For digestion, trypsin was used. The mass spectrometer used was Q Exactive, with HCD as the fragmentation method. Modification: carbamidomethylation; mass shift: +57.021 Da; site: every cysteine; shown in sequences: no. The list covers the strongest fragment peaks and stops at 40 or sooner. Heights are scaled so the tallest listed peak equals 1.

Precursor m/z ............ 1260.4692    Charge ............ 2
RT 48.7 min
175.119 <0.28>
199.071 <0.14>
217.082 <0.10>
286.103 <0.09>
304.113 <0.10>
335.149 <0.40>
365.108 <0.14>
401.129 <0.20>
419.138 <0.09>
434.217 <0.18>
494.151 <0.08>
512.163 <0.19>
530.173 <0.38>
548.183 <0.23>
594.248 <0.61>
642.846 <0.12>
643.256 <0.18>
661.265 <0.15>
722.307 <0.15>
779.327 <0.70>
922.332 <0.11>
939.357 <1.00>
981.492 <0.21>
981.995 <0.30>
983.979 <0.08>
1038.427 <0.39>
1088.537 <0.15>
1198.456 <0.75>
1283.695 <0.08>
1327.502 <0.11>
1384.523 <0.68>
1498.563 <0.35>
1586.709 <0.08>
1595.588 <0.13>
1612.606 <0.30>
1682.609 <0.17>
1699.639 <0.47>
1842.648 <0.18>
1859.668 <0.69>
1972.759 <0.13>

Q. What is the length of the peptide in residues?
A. Its length is 21 residues.

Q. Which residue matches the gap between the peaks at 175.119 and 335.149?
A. Gap 160.030: cysteine (C) with carbamidomethylation, residue mass 160.031.

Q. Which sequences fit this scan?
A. EN[+0.9840]SSEICSNNGECVCGQCVCR (confidence 0.95)

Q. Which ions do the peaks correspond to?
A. 175.119 = y1; 217.082 = a2; 304.113 = a3; 335.149 = y2; 401.129 = b4-H2O; 419.138 = b4; 434.217 = y3; 530.173 = b5-H2O; 548.183 = b5; 594.248 = y4; 643.256 = b6-H2O; 661.265 = b6; 722.307 = y5; 779.327 = y6; 922.332 = y7-NH3; 939.357 = y7; 1038.427 = y8; 1198.456 = y9; 1327.502 = y10; 1384.523 = y11; 1498.563 = y12; 1595.588 = y13-NH3; 1612.606 = y13; 1682.609 = y14-NH3; 1699.639 = y14; 1842.648 = y15-NH3; 1859.668 = y15; 1972.759 = y16

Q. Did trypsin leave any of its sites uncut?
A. The peptide contains none.

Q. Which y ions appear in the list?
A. y1, y2, y3, y4, y5, y6, y7, y8, y9, y10, y11, y12, y13, y14, y15 and y16.

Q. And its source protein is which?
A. Integrin beta-1 (ITGB1, P05556), residues 519 to 539.

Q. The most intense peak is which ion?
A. m/z 939.357 is labelled y7, which refers to the last 7 residues (CGQCVCR), charge 1+.